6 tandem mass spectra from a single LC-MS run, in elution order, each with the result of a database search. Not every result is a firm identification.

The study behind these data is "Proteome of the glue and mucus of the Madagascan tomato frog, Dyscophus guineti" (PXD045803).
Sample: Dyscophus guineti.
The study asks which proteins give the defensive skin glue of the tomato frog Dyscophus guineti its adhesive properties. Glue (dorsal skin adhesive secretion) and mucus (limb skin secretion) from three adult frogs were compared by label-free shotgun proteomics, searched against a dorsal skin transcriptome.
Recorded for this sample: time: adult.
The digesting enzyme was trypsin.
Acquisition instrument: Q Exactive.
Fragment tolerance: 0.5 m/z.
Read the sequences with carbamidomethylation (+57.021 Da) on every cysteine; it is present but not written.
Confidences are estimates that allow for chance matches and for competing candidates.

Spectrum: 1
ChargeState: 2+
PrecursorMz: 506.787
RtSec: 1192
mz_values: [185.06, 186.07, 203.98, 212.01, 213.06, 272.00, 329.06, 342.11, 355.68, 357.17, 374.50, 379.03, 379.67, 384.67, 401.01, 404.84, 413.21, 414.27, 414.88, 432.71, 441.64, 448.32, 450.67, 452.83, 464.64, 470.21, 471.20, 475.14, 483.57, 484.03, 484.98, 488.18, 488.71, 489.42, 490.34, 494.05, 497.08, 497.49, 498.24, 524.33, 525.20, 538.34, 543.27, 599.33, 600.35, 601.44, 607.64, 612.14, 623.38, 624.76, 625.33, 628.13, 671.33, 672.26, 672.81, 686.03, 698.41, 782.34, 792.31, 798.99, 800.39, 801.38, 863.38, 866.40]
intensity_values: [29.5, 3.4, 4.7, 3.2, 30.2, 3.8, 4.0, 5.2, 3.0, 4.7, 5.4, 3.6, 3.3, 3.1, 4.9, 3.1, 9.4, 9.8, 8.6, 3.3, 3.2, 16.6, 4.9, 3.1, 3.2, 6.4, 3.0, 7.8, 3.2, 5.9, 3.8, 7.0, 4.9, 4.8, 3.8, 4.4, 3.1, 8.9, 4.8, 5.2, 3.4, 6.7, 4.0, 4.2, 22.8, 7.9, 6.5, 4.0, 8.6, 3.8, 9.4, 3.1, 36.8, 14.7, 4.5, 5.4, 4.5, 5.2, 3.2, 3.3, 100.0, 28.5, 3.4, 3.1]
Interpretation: unassigned

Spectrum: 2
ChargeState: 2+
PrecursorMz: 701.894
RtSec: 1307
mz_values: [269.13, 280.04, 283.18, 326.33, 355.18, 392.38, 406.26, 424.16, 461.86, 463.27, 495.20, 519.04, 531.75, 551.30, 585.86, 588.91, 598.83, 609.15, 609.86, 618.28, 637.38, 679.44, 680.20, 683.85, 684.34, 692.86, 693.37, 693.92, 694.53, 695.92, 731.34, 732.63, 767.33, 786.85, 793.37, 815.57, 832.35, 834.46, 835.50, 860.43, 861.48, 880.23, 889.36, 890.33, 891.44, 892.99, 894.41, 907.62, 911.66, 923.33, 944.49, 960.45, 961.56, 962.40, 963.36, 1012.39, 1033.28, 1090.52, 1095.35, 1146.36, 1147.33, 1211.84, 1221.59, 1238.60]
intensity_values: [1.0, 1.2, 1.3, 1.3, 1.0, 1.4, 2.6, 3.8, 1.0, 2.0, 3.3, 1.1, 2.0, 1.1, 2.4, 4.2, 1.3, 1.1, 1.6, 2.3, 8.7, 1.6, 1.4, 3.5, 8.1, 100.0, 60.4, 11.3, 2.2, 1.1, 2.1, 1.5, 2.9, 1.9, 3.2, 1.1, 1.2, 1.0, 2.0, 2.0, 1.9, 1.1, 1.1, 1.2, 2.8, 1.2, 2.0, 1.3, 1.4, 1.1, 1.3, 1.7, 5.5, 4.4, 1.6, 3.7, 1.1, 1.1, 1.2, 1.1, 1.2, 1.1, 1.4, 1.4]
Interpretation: EPSKTELLVTGTK [near certain, 99%]
Calculated monoisotopic mass: 1401.7715 Da | Backbone bonds with an ion: 6 of 12
Peak identities: 406.26 -> y4, 424.16 -> b4-H2O, 588.91 -> y11²⁺, 618.28 -> y6, 637.38 -> y12²⁺, 692.86 -> p-H2O²⁺, 731.34 -> y7, 767.33 -> b7-H2O, 961.56 -> y9

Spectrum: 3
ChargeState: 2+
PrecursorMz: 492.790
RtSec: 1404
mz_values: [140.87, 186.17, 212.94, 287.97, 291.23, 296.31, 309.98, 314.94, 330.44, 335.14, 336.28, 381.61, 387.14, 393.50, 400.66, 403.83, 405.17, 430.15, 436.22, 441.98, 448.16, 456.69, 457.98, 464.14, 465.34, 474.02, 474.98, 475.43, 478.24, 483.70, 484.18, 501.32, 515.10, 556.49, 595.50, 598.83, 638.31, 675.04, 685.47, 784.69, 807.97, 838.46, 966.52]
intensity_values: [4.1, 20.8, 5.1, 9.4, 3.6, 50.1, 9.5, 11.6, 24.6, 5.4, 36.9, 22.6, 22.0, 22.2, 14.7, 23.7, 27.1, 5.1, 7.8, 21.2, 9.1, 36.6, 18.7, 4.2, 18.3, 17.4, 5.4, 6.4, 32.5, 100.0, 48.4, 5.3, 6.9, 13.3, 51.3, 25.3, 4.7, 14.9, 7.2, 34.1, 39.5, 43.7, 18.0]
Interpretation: not identified

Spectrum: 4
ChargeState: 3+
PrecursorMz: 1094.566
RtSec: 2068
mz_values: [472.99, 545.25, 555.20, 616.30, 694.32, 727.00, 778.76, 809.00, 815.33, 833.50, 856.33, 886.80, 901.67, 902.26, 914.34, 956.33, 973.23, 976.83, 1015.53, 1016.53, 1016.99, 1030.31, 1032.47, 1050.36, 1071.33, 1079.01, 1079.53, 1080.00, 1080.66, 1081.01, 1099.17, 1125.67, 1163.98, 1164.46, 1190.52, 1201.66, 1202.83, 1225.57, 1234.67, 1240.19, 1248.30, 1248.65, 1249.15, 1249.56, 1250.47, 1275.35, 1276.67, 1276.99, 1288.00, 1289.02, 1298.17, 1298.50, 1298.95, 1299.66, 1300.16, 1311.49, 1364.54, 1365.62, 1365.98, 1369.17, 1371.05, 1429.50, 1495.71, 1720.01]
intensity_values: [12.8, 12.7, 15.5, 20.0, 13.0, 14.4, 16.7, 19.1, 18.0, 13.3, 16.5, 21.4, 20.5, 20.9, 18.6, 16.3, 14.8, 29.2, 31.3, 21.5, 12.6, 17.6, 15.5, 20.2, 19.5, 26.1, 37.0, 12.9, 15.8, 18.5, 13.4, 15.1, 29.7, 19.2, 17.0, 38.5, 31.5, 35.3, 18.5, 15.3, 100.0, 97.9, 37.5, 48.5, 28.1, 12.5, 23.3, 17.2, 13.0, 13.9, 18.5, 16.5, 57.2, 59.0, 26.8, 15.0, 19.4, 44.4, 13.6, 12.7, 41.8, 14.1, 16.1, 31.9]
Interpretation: EYYVMTPALGPPNEYKQVSVISQAAPTTVK [near certain, 99%]
Calculated monoisotopic mass: 3280.6690 Da | Backbone bonds with an ion: 15 of 29
Peak identities: 545.25 -> y5, 555.20 -> b4, 616.30 -> y6, 778.76 -> y15²⁺, 815.33 -> y8, 856.33 -> a7, 902.26 -> y9, 1015.53 -> y10, 1016.53 -> y10 iso1, 1079.53 -> y20²⁺, 1163.98 -> y22²⁺, 1201.66 -> y12, 1202.83 -> y12 iso1, 1248.30 -> y24²⁺, 1298.17 -> b23²⁺, 1298.95 -> y25²⁺, 1364.54 -> y26²⁺, 1369.17 -> b25²⁺, 1495.71 -> y28²⁺, 1720.01 -> y16

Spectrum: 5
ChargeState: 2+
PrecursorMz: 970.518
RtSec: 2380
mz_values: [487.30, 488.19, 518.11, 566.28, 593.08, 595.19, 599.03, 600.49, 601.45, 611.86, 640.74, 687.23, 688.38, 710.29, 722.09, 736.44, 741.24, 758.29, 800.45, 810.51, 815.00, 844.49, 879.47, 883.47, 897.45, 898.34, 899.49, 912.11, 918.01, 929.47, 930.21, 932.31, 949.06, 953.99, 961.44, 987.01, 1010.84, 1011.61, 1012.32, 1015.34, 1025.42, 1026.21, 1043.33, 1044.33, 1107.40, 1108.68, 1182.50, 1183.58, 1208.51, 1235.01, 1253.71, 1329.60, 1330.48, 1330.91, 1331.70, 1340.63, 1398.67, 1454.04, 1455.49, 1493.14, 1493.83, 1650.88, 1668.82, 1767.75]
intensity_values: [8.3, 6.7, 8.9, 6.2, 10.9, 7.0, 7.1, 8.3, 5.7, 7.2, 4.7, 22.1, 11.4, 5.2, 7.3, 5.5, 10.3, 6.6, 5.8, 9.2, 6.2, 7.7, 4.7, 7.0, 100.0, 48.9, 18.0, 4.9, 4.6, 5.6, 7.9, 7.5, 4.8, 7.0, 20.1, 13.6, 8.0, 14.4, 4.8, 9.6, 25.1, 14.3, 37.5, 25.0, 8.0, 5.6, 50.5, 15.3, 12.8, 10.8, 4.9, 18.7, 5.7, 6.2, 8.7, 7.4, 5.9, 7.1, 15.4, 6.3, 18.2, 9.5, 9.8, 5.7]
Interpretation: unidentified

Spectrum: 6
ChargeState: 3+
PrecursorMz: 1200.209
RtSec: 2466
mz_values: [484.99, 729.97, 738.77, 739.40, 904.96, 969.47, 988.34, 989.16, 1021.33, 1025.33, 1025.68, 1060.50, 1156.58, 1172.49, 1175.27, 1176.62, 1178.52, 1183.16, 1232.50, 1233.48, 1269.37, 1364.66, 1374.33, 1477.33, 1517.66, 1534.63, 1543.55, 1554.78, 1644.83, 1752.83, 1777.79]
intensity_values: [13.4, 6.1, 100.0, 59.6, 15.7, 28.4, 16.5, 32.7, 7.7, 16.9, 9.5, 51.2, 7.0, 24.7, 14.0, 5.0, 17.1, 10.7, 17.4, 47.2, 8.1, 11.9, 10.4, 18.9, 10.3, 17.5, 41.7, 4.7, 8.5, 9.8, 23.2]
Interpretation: NTCIQNSWGTEELELESMPFGPGDNFEVEIR [toss-up, 60%]
Peak identities: 729.97 -> y13-H2O²⁺, 738.77 -> y13²⁺, 1021.33 -> y8, 1060.50 -> y9-H2O, 1232.50 -> y11, 1269.37 -> y22²⁺, 1644.83 -> b14-H2O